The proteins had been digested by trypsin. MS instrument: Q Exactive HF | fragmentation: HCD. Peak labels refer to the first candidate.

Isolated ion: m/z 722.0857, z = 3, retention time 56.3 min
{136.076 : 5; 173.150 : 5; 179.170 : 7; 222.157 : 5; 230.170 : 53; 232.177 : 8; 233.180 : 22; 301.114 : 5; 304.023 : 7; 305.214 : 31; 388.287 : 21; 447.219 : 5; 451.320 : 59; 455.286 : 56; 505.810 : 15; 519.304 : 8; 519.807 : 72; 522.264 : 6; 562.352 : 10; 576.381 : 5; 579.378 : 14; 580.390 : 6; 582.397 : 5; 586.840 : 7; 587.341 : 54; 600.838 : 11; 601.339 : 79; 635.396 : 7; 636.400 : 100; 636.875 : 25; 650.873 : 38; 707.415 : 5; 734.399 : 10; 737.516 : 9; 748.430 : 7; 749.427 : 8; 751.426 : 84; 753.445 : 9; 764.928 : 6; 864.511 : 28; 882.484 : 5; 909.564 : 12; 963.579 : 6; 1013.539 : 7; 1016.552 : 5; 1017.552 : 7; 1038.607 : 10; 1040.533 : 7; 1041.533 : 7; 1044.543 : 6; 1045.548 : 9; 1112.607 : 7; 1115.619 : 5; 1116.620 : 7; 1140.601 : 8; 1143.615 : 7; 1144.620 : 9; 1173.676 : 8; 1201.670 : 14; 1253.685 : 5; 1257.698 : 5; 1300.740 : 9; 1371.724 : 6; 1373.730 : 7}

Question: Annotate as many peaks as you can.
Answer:
  451.320 y1 +K(+304.21)
  579.378 y2 +Q
  636.400 y3 +G
  751.426 y4 +N(+0.98)
  864.511 y5 +I
  963.579 y6 +V
  737.516 b1 +(+304.21)-K(+304.21)
  909.564 b3 +GD
  455.286 b3++
  1038.607 b4 +E
  519.807 b4++
  1201.670 b5 +Y
  601.339 b5++
  1300.740 b6 +V
  650.873 b6++
  707.415 b7++ +I
  764.928 b8++ +N(+0.98)
  562.352 y2-NH3
  734.399 y4-NH3
  1173.676 a5
  301.114 int N(+0.98)GQ
  136.076 immonium Y
  305.214 tag ion

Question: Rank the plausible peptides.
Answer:
#1 (+304.21)-K(+304.21)GDEYVIN(+0.98)GQK(+304.21) (confidence 99%)